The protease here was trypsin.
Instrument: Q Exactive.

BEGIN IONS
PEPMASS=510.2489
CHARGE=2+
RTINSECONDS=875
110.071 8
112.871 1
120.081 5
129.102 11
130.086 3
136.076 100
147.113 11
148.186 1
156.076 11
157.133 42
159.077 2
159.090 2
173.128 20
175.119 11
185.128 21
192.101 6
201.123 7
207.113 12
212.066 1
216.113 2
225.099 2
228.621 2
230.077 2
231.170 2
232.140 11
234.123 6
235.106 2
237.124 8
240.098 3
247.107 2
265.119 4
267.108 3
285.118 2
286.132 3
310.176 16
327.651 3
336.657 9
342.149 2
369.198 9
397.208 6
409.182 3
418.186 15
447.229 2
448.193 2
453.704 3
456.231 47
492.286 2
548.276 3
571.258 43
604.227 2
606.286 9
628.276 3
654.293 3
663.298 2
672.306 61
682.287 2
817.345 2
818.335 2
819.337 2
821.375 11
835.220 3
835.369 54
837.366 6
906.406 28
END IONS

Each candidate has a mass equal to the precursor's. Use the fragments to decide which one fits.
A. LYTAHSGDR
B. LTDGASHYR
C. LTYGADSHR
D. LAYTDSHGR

Which one? D, LAYTDSHGR. Matched fragment ions of the b and y series: 5 for A, 3 for B, 3 for C and 14 for D.

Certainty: 99%
Annotated peaks: 110.07 -> immonium H | 136.08 -> immonium Y | 157.13 -> a2 | 175.12 -> y1 | 185.13 -> b2 | 207.11 -> internal AY-CO | 225.10 -> internal SH | 228.62 -> y4 2+ | 232.14 -> y2 | 235.11 -> internal AY | 237.12 -> internal YT-CO | 247.11 -> internal YT-H2O | 265.12 -> internal YT | 286.13 -> y5 2+ | 327.65 -> y6-H2O 2+ | 336.66 -> y6 2+ | 369.20 -> y3 | 409.18 -> y7-H2O 2+ | 418.19 -> y7 2+ | 453.70 -> y8 2+ | 456.23 -> y4 | 571.26 -> y5 | 654.29 -> y6-H2O | 672.31 -> y6 | 818.34 -> y7-NH3 | 819.34 -> y7-NH3 isotope | 835.37 -> y7 | 906.41 -> y8